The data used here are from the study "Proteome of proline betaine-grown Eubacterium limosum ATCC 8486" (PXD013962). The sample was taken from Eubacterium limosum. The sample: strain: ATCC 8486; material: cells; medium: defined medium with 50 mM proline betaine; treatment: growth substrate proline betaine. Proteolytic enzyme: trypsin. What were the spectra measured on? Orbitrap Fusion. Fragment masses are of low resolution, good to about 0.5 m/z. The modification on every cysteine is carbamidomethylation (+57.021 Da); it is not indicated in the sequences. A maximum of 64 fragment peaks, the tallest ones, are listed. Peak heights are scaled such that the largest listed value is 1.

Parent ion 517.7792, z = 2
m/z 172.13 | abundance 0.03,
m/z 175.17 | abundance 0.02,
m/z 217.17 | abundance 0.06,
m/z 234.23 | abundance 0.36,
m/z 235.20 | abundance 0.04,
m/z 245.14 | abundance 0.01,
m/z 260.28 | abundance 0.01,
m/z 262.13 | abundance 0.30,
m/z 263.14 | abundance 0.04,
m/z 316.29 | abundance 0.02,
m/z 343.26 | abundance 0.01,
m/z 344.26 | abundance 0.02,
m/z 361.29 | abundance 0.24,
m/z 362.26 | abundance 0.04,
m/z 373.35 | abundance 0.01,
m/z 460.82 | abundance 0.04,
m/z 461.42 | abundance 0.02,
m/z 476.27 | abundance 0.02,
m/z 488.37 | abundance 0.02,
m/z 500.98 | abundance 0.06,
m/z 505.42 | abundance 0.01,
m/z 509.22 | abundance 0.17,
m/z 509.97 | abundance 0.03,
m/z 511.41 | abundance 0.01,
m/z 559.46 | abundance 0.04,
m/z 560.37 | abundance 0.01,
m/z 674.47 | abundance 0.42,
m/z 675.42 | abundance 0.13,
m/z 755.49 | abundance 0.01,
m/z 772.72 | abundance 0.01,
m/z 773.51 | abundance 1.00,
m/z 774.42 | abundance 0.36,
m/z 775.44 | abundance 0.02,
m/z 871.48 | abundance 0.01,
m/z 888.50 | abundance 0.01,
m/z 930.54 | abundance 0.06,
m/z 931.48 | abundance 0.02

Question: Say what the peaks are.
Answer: 260.28 [y2], 373.35 [y3], 488.37 [y4], 559.46 [y5], 674.47 [y6], 773.51 [y7], 460.82 [y8²⁺], 262.13 [b2], 361.29 [b3], 476.27 [b4], 775.44 [b7], 888.50 [b8], 755.49 [y7-H2O], 245.14 [b2-NH3], 343.26 [b3-H2O], 344.26 [b3-NH3], 871.48 [b8-NH3], 234.23 [a2], 362.26 [b3 M+1], 560.37 [y5 M+1], 675.42 [y6 M+1], 774.42 [y7 M+1]

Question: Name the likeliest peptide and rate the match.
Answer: NFVDADILK
Chance of being right: 99%
Not ruled out: none

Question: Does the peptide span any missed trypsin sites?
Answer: Missed sites: 0.

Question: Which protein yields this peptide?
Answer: D-3-phosphoglycerate dehydrogenase (B2M23_00270, A0AAC9W1P4), residues 210 to 218 (not unique: other genes encoding it, 1).

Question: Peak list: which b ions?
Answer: b2, b3, b4, b7 and b8.